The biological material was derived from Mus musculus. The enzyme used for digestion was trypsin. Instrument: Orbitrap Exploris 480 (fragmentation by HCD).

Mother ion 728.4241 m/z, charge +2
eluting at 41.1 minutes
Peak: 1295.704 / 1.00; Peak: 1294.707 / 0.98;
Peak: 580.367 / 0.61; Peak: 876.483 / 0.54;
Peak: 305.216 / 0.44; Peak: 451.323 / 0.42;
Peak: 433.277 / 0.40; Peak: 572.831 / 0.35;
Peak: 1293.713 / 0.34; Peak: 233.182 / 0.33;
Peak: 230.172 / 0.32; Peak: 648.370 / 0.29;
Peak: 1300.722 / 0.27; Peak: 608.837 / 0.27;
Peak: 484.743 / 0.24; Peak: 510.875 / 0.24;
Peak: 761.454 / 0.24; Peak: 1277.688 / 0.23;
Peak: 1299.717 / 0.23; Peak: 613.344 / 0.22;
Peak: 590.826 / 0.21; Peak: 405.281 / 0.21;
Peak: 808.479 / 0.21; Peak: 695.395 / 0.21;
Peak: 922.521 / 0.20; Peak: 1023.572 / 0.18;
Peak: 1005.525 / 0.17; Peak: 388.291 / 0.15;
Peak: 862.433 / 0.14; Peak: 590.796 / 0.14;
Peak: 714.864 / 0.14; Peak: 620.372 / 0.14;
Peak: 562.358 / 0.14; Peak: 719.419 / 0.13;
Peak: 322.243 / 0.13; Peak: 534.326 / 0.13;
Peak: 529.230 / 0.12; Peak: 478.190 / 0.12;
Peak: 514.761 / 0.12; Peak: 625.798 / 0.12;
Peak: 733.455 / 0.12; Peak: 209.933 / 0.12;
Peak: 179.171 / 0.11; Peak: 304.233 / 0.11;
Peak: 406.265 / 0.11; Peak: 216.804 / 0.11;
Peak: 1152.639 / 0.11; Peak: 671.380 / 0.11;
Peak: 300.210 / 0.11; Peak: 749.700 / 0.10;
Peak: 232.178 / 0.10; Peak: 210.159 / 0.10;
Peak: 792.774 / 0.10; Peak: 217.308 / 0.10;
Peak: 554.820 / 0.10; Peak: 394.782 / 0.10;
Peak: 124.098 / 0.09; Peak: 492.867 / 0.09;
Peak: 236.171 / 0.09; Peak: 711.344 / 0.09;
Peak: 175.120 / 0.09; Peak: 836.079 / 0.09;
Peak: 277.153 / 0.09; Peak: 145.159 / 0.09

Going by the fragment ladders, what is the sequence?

A precursor at m/z 728.4241 with charge 2+ means a neutral mass of 1454.834 Da.

With water plus a proton (19.018) as the starting point, the y ladder from the C-terminus reads:
y1 451.323: +432.305 = K(+304.21)
y2 580.367: +129.044 = E
y3 695.395: +115.028 = D
y4 808.479: +113.084 = L/I
y5 922.521: +114.042 = N
y6 1023.572: +101.051 = T
The gap from the last y ion to the whole peptide (MH+) is 432.27, which corresponds to Q with the terminal +304.21

From a start of one proton (1.007), the b ions read from the N-terminal end:
b1 433.277: +432.270 = Q with the terminal +304.21
b2 534.326: +101.049 = T
b3 648.370: +114.044 = N
b4 761.454: +113.084 = L/I
b5 876.483: +115.029 = D
b6 1005.525: +129.042 = E
From the last b ion to the whole peptide (MH+, less water): 432.31 = K(+304.21)

With a calculated mass of 1454.823 Da, (tmtpro)-QTNLDEK(tmtpro) is the matched peptide. The ladders do not distinguish L from I.

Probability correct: 0.99
Ions assigned:
580.367,y(2)
876.483,b(5)
305.216,intact tag
451.323,y(1)
433.277,b(1)
648.370,b(3)
761.454,b(4)
405.281,a(1)
808.479,y(4)
695.395,y(3)
922.521,y(5)
1023.572,y(6)
1005.525,b(6)
620.372,a(3)
562.358,y(2)-H2O
719.419,parent-H2O²⁺
534.326,b(2)
733.455,a(4)